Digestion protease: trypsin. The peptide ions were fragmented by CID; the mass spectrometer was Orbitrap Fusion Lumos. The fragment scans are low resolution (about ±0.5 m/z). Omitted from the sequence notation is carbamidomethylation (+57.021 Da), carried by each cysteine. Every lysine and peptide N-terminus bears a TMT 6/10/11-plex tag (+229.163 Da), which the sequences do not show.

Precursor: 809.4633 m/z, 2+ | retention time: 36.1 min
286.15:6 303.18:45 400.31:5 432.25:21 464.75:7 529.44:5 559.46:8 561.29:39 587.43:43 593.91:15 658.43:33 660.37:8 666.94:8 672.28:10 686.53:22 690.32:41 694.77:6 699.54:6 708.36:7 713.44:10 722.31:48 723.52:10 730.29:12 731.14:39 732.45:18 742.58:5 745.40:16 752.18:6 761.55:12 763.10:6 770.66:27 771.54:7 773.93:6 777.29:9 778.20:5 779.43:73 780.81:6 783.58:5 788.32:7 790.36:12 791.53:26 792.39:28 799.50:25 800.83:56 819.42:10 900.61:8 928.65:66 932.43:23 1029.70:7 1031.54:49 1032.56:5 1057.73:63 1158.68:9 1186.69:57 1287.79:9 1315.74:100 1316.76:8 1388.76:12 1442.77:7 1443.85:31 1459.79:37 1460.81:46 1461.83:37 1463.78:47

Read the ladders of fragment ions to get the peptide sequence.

The precursor, m/z 809.4633 with charge state 2+, has neutral mass 1616.912 Da.

y ladder (C-terminus first), start = water + proton (19.018):
y2 303.18: +284.16 = a gap (could be F + H, or H + M(+15.99), or Q + R, in either order)
y3 432.25: +129.07 = E
y4 561.29: +129.04 = E
y5 690.32: +129.03 = E
y6 819.42: +129.10 = E
y7 932.43: +113.01 = L/I
y8 1031.54: +99.11 = V
From the last y ion to the intact peptide (MH+): 586.38 = K(+229.16) with the terminal +229.16

b ions: N-terminus first, starting mass one proton (1.007):
b1 587.43: +586.42 = K(+229.16) with the terminal +229.16
b2 686.53: +99.10 = V
b3 799.50: +112.97 = L/I
b4 928.65: +129.15 = E
b5 1057.73: +129.08 = E
b6 1186.69: +128.96 = E
b7 1315.74: +129.05 = E
b8 1443.85: +128.11 = Q
Delta (MH+ - H2O - last b): 156.06 = R

The matching peptide is KVLEEEEQR; 1616.914 Da is its calculated mass. Note that the steps do not separate L from I.

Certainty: 99%
Peaks accounted for: 1315.74 is b7 | 928.65 is b4 | 1057.73 is b5 | 1186.69 is b6 | 800.83 is precursor-H2O++ | 1031.54 is y8 | 303.18 is y2 | 587.43 is b1 | 690.32 is y5 | 561.29 is y4 | 658.43 is a2 or b7++ | 1443.85 is b8 | 799.50 is b3 | 932.43 is y7 | 686.53 is b2 | 432.25 is y3 | 593.91 is b6++ | 672.28 is y5-H2O | 819.42 is y6 | 1158.68 is a6 | 1287.79 is a7 | 900.61 is a4 | 559.46 is a1 | 1316.76 is b7 M+1 | 1029.70 is a5 | 286.15 is y2-NH3 | 529.44 is b5++ | 1032.56 is y8 M+1